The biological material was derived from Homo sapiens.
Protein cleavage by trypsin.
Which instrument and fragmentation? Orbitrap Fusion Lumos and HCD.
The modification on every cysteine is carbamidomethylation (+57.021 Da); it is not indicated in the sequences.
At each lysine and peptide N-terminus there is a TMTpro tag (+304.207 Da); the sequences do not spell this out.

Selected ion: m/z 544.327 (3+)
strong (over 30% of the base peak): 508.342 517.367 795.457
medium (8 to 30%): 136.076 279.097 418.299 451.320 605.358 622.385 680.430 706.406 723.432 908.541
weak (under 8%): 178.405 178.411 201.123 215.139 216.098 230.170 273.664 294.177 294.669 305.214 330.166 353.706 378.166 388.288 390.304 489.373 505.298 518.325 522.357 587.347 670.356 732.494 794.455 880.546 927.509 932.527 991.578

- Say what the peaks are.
  b(4) 795.457; b(2) 517.367; y(2) 508.342; b(1) 418.299; y(3) 622.385; y(3)-NH3 605.358; imm. Y 136.076; y(4) 723.432; b(3) 680.430; y(4)-NH3 706.406; YD internal 279.097; y(1) 451.320; b(5) 908.541; tag ion 305.214; a(1) 390.304; b(6)-H2O 991.578; TN internal 216.098; VYD internal 378.166; a(5) 880.546; IT internal 215.139; y(4)-NH3++ 353.706; a(2) 489.373; DIT internal 330.166

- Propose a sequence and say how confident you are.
  LVYDITNGK
Probability correct: 0.99
Alternatives: n/a

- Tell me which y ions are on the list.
  y1, y2, y3 and y4.

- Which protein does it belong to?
  Ras-related protein Rab-10 (RAB10, P61026), residues 87 to 95.

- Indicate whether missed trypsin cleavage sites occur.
  Zero.

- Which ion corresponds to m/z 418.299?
  m/z 418.299, ion b(1), the first residue (L), charge 1+.